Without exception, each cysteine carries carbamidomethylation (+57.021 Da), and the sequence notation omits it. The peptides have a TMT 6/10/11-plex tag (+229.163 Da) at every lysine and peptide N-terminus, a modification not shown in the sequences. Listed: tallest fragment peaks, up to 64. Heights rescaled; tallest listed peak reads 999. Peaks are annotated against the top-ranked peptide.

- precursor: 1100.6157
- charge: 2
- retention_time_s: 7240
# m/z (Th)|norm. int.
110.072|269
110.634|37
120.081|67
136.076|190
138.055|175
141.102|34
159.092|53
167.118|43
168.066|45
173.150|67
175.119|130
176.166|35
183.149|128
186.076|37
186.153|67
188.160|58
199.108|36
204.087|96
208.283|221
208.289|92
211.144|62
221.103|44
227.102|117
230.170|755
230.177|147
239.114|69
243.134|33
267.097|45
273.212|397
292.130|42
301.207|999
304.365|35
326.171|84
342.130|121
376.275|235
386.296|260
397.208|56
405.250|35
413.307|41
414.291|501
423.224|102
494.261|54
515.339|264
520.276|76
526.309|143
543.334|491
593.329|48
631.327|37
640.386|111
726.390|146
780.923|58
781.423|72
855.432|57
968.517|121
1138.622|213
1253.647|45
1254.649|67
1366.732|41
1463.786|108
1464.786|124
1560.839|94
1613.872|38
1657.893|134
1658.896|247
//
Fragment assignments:
110.072,imm H
175.119,y1
183.149,int. PL-CO
199.108,int. EP-CO
211.144,int. PL
221.103,int. HT-H2O
227.102,int. EP
230.170,cleaved tag
239.114,int. HT
243.134,int. IE
273.212,a1
301.207,b1
326.171,int. PLD
386.296,a2
397.208,int. PLDA
405.250,int. PPPL
414.291,b2
423.224,int. PPLD
494.261,int. PPLDA
515.339,a3
520.276,int. PPPLD
526.309,y4
543.334,b3
593.329,int. PPLDAV
640.386,b4
726.390,y6
780.923,y14^2+
781.423,y14^2+ isotope
855.432,y7
968.517,y8
1138.622,y10
1253.647,y11
1254.649,y11 isotope
1366.732,y12
1463.786,y13
1464.786,y13 isotope
1560.839,y14
1657.893,y15
1658.896,y15 isotope
Suggested sequence: AIEPPPLDAVIEAEHTLR
Confidence: 99%
Modifications: only the fixed ones | Calculated mass: 2199.2102 Da | Precursor mass error: +3.0 ppm | Bonds covered: 13 of 17 | From protein: ATP-dependent RNA helicase A (DHX9, Q08211) | Residues: 820-837

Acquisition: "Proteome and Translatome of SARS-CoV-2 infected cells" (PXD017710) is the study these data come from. Sample: Homo sapiens. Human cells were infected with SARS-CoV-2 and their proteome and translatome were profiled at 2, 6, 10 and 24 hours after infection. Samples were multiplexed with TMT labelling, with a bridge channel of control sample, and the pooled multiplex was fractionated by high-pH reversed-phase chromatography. Experimental condition: run type: fraction series; material: cells; fraction: 3. Protein digestion was performed with trypsin. Spectra were acquired by HCD fragmentation; the instrument was Q Exactive HF.